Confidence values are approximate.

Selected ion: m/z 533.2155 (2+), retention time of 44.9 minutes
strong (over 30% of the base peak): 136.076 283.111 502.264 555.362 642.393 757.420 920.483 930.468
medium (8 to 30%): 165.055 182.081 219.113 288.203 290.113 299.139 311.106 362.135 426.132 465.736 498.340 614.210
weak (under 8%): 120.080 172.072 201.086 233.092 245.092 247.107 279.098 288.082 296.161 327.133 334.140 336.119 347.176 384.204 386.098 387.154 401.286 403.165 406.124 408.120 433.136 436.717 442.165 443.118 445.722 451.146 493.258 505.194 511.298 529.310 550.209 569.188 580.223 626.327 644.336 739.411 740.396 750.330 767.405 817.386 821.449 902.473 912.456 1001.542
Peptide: YDGDVGNYY 80%; else YYDGDVGNY 5%
Fragment assignments under the best match: 182.08 y1; 279.10 b2; 336.12 b3; 451.15 b4; 550.21 b5; 327.13 y2-H2O; 442.17 y3-NH3; 433.14 b4-H2O; 136.08 Imm-Y

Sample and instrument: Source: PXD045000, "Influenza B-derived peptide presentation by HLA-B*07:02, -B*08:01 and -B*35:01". Organism(s): Homo sapiens. Experimental condition: strain: C1R.B*35:01; material: B-lymphoblastoid cells; genotype: transfected with HLA-B*35:01; treatment: uninfected; extract: HLA class I peptides immunopurified with W6/32 antibody; fraction: pool 2. The spectra come from peptides that were not subjected to protease digestion. Instrument: Q Exactive.